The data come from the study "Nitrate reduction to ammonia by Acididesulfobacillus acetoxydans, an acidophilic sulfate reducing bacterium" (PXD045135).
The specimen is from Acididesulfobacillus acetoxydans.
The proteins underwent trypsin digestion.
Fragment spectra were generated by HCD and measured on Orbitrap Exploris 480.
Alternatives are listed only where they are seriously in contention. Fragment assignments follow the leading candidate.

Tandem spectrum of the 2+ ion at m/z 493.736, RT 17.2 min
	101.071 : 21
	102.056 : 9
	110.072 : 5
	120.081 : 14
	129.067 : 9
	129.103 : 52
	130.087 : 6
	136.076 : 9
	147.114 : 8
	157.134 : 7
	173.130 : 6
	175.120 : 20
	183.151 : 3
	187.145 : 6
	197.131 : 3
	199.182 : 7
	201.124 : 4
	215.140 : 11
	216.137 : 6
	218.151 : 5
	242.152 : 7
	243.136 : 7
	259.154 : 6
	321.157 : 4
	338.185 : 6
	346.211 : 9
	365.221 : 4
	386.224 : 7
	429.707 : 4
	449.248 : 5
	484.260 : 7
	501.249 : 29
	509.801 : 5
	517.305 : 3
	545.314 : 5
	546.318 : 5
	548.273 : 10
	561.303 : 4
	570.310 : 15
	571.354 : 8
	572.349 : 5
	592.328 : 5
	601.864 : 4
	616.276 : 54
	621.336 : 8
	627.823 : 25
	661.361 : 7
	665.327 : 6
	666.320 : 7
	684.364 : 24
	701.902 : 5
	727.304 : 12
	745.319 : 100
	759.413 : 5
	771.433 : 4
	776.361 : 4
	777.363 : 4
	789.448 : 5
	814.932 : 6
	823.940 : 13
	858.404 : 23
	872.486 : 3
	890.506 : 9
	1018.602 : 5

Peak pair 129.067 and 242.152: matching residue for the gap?
That is a gap of 113.085, so it matches leucine or isoleucine (L/I) (residue mass 113.084).

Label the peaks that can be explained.
- a2, 101.07
- Imm-E, 102.06
- b2, 129.07
- Imm-Y, 136.08
- y1, 175.12
- int IE-28, 215.14
- b3, 242.15
- int IE, 243.14
- y2-17, 321.16
- y2, 338.19
- y6^2+, 429.71
- y3, 501.25
- y4, 616.28
- y5-18, 727.30
- y5, 745.32
- y6, 858.40

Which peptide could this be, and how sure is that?
GAIEDYYR
Certainty: 99%
Probably co-isolated: ISKEDAEALKTKLSDAGAK, charge 4, m/z 494.53; its peaks: y1 147.11, b2 201.12, y2 218.15, y4 346.21, y6 548.27, y8 789.45, y10 1018.60